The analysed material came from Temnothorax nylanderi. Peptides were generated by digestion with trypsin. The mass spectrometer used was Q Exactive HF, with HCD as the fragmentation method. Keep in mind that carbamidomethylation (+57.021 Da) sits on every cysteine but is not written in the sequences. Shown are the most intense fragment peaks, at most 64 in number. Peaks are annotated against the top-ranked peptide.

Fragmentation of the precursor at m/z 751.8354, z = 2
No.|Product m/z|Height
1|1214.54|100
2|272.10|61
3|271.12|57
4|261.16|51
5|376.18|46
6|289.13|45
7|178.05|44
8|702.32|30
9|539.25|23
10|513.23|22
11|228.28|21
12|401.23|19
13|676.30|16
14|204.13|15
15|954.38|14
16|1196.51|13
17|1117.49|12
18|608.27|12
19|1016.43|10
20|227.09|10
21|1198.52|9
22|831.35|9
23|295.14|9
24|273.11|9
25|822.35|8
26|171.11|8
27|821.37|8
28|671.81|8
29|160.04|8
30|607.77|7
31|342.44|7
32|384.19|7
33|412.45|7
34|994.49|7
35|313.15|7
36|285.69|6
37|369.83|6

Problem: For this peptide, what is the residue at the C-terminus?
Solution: Lysine, i.e. K.

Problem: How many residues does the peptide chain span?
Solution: 13 residues.

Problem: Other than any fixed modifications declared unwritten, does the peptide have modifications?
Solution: Yes: deamidation on N10.

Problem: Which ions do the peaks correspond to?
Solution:
y(2)	204.13
y(3)	261.16
y(4)	376.18
y(5)	539.25
y(6)	702.32
y(7)	831.35
y(9)	1016.43
y(10)	1117.49
y(11)	1214.54
y(11)(2+)	607.77
y(12)(2+)	671.81
b(2)	289.13
y(11)-H2O	1196.51
b(2)-H2O	271.12
b(2)-NH3	272.10
PTN-H2O internal	295.14
PTN internal	313.15
PTNA internal	384.19
PTNAE internal	513.23
PTNAEY internal	676.30

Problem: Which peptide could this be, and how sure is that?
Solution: CKPTNAEYYN[Deamidated]GGK (prob. 0.99)

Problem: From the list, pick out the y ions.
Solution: y2, y3, y4, y5, y6, y7, y9, y10, y11 and y12.

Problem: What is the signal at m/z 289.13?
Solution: m/z 289.13: b(2), the first 2 residues (CK), charge 1+.